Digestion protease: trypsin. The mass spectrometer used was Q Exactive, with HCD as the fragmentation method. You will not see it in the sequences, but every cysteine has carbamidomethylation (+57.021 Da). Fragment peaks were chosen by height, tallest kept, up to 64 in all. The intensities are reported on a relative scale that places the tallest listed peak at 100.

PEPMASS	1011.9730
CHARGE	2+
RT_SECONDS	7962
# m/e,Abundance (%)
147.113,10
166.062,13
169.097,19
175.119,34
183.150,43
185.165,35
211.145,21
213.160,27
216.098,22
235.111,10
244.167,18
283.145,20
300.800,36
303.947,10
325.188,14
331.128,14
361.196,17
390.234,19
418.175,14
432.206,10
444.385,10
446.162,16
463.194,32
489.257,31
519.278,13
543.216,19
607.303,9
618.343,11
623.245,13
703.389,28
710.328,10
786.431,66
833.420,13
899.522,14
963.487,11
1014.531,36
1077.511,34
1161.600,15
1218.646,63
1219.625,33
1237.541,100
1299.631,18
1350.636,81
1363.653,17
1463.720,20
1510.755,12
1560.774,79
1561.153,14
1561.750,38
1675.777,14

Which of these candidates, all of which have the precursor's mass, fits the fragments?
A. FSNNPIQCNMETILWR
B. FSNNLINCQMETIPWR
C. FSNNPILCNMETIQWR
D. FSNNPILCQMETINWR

C, peptide FSNNPILCNMETIQWR. Match counts for b and y ions: 7 for A, 5 for B, 12 for C and 9 for D.

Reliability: 90%
Assignments: y1 (175.12); internal PI-CO (183.15); internal PI (211.15); b2 (235.11); internal NPI (325.19); y2 (361.20); b4-NH3 (446.16); b4 (463.19); y3 (489.26); b5-NH3 (543.22); y5 (703.39); y7 (963.49); y8 (1077.51); y9 (1237.54); y10 (1350.64); y11 (1463.72); y12 (1560.77)